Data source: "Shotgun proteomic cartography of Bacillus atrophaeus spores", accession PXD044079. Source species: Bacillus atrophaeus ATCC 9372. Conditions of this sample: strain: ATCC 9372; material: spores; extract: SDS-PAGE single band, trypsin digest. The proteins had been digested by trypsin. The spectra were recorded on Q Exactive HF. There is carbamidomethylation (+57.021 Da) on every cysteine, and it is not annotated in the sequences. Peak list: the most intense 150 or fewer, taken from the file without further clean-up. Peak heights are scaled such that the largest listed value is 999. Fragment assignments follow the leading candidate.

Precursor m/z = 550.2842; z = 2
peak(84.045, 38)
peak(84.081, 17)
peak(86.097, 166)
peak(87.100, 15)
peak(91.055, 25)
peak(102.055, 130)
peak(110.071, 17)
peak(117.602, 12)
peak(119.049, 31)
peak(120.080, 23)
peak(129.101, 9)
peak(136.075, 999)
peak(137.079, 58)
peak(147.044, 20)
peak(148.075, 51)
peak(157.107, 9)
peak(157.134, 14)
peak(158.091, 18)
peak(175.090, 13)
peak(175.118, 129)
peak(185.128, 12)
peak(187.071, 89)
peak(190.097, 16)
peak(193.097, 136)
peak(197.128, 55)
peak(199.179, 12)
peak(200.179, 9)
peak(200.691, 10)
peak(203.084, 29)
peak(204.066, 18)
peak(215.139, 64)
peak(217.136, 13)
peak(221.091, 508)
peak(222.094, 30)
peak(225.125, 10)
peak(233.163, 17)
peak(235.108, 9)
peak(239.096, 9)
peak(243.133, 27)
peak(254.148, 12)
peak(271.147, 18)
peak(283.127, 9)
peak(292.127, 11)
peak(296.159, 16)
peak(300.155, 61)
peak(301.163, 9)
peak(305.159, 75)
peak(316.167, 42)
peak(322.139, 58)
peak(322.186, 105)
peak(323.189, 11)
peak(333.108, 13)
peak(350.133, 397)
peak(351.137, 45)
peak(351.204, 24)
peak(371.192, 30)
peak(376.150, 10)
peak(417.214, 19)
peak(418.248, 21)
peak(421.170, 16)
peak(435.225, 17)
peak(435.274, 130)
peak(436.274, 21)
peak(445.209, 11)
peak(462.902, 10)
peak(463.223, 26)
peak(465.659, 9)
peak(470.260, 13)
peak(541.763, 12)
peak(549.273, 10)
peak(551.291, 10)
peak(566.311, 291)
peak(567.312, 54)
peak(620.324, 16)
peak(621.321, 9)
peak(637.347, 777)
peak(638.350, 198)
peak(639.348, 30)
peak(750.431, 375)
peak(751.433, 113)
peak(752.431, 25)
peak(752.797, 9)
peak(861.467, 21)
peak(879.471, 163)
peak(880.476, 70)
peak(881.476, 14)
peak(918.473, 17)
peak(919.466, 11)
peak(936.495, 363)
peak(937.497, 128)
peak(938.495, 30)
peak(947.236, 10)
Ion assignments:
  175.12 y1 +R
  322.19 y2 +F
  435.27 y3 +I
  566.31 y4 +M
  637.35 y5 +A
  750.43 y6 +I
  879.47 y7 +E
  936.50 y8 +G
  221.09 b2 +YG
  350.13 b3 +E
  157.11 y1-18
  158.09 y1-17
  305.16 y2-17
  418.25 y3-17
  620.32 y5-17
  861.47 y7-18
  203.08 b2-18
  445.21 b4-18
  193.10 a2
  322.14 a3
  157.13 int. IA-28
  185.13 int. IA
  187.07 int. GE
  215.14 int. EI-28
  225.13 int. EI-18
  243.13 int. EI
  300.16 int. GEI
  316.17 int. IAM
  371.19 int. GEIA
  84.05 imm. E-18
  86.10 imm. L/I
  102.06 imm. E
  120.08 imm. F
  136.08 imm. Y
  87.10 imm. L/I isotope
  137.08 imm. Y isotope
  222.09 b2 isotope
  323.19 y2 isotope
  351.14 b3 isotope
  436.27 y3 isotope
  567.31 y4 isotope
  638.35 y5 isotope
  639.35 y5 2nd isotope
  751.43 y6 isotope
  752.43 y6 2nd isotope
  880.48 y7 isotope
  881.48 y7 2nd isotope
  937.50 y8 isotope
  938.50 y8 2nd isotope
Best match: YGEIAMIFR
Estimated probability: 99%
Also possible: none
Modified residues: none
Formula: C51H78N12O13S
Precursor error: +0.6 ppm
Explained intensity: 90%
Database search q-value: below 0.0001
Protein: 6-phosphogluconate dehydrogenase, decarboxylating (BATR1942_10240, A0ABN3ZBJ5)
Position in protein: 354-362
Neutral mass: 1098.554 Da
Order not fixed by the main ion series: none